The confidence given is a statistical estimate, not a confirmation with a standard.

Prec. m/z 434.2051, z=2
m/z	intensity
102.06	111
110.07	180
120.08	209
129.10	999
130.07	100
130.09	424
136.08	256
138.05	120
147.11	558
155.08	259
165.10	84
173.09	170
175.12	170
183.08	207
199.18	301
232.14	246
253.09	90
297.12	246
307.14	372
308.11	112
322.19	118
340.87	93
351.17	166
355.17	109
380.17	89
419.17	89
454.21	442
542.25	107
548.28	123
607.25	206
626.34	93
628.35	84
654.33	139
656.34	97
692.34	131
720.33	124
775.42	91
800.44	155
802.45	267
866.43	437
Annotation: 147.11: y1, 307.14: y2, 454.21: y3, 129.10: y1-H2O, 130.09: y1-NH3, 183.08: b2-H2O, 297.12: b3-H2O, 102.06: a1, 173.09: a2, 120.08: imm. F
Proposed peptide: EANVFC[Carbamidomethyl]K 0.90
PTMs: carbamidomethylation on C6
Elemental formula: C37H58N10O12S
Precursor mass error: +0.0 ppm
Bond coverage: 3 of 6
Residues the ladder does not order: E1-V4

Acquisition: Sample species: Xenopus laevis. The sample: material: calvaria bone (frontoparietal); time: stage NF60 (metamorphic tadpole). The peptides result from digestion with trypsin. MS used: Q Exactive HF-X. Note that fragments of known charge are reported as if singly charged.